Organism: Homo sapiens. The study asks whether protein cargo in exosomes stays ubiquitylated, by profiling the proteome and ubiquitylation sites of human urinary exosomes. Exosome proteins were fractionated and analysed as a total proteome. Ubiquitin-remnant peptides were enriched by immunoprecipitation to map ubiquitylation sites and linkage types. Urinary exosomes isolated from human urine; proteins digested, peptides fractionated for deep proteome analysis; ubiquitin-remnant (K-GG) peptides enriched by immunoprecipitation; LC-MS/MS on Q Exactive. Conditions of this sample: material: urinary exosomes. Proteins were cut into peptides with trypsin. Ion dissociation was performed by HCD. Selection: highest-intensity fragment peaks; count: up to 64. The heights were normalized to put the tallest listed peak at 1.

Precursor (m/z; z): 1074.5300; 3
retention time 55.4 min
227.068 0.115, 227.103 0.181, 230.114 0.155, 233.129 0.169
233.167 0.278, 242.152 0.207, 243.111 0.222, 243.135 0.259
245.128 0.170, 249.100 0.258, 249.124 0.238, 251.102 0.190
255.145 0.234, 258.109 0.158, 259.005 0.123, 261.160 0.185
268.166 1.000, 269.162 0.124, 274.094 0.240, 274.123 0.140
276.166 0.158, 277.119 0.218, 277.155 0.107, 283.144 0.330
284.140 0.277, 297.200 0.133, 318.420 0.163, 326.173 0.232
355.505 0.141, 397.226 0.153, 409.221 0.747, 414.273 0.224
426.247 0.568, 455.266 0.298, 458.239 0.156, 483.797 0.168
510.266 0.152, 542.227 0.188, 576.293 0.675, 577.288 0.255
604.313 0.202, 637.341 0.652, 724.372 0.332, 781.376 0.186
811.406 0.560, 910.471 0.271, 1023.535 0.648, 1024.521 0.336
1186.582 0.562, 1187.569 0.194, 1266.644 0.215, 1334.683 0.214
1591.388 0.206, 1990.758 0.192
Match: SVLSEAHEGLYFLEAYFGGQLVSSPNPGPR
ID confidence: 60%
Interpreted peaks:
227.068 0.115 [unknown], 227.103 0.181 [unknown], 230.114 0.155 [unknown], 233.129 0.169 [unknown]
233.167 0.278 [unknown], 242.152 0.207 [unknown], 243.111 0.222 [internal GGQ], 243.135 0.259 [unknown]
245.128 0.170 [unknown], 249.100 0.258 [unknown], 249.124 0.238 [unknown], 251.102 0.190 [unknown]
255.145 0.234 [y2-NH3], 258.109 0.158 [unknown], 259.005 0.123 [unknown], 261.160 0.185 [unknown]
268.166 1.000 [unknown], 269.162 0.124 [unknown], 274.094 0.240 [unknown], 274.123 0.140 [unknown]
276.166 0.158 [unknown], 277.119 0.218 [unknown], 277.155 0.107 [unknown], 283.144 0.330 [unknown]
284.140 0.277 [unknown], 297.200 0.133 [unknown], 318.420 0.163 [unknown], 326.173 0.232 [unknown]
355.505 0.141 [unknown], 397.226 0.153 [unknown], 409.221 0.747 [y4-NH3], 414.273 0.224 [unknown]
426.247 0.568 [y4], 455.266 0.298 [unknown], 458.239 0.156 [unknown], 483.797 0.168 [unknown]
510.266 0.152 [unknown], 542.227 0.188 [unknown], 576.293 0.675 [unknown], 577.288 0.255 [unknown]
604.313 0.202 [unknown], 637.341 0.652 [y6], 724.372 0.332 [b7], 781.376 0.186 [unknown]
811.406 0.560 [y8], 910.471 0.271 [y9], 1023.535 0.648 [unknown], 1024.521 0.336 [unknown]
1186.582 0.562 [b11], 1187.569 0.194 [unknown], 1266.644 0.215 [unknown], 1334.683 0.214 [unknown]
1591.388 0.206 [unknown], 1990.758 0.192 [unknown]